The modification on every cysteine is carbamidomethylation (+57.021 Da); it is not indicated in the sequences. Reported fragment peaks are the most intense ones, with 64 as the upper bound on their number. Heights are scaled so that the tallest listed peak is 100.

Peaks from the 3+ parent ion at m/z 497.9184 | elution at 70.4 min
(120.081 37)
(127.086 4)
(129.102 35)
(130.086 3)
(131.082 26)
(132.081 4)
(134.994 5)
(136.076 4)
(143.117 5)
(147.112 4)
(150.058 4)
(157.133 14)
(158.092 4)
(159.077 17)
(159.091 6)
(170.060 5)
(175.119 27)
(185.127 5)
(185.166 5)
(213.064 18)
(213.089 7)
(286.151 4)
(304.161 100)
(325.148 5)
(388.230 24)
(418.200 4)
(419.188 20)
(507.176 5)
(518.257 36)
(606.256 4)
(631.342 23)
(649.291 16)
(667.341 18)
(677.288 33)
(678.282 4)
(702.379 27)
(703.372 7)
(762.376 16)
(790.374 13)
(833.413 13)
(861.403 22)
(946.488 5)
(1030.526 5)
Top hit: SAGPGDVAIALVDER plus a sodium ion in place of a proton (+21.982 Da), site not determined
Reliability: fairly confident
Organism: Dreissena polymorpha; Neutral mass: 1490.733 Da
Fragment assignments: y1 (175.119); y2 (304.161); y3 (419.188); y4 (518.257); y5 (631.342); y6 (702.379); y13^2 (667.341); b2 (159.077); b6 (507.176); b7 (606.256); b8 (677.288); b9 (790.374); b10 (861.403); y1-NH3 (158.092); y2-H2O (286.151); a2 (131.082); a8 (649.291); a9 (762.376); a10 (833.413); int. AI-CO (157.133); int. AI (185.127)

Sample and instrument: Species sampled: Dreissena polymorpha. The proteins had been digested by trypsin. Instrument of acquisition: Q Exactive HF.